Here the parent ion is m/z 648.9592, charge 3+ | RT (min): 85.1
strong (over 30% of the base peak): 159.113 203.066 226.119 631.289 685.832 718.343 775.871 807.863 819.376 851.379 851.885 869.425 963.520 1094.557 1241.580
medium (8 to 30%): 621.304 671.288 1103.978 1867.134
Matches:
- GSVSDEEM[Oxidation]MELREAFAK	leaning, 80%
- GSVSDEEMM[Oxidation]ELREAFAK	doubtful, 10%
These differ only in where the modification sits.
Protein: Plastin-2 (Lcp1, Q61233)
Taxon: Mus musculus
Neutral mass: 1943.856 Da
Assignments (first sequence):
ion	m/z
y8	963.520
y9	1094.557
y10	1241.580
y10 2+	621.304
y11 2+	685.832
y13 2+	807.863
y14 2+	851.379
y14-CH4SO 2+	819.376
b3-H2O	226.119
y14 2+ M+1	851.885

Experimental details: The sample was sourced from Mus musculus. The protease here was trypsin. The instrument was Orbitrap Exploris 480, and the fragmentation method was HCD.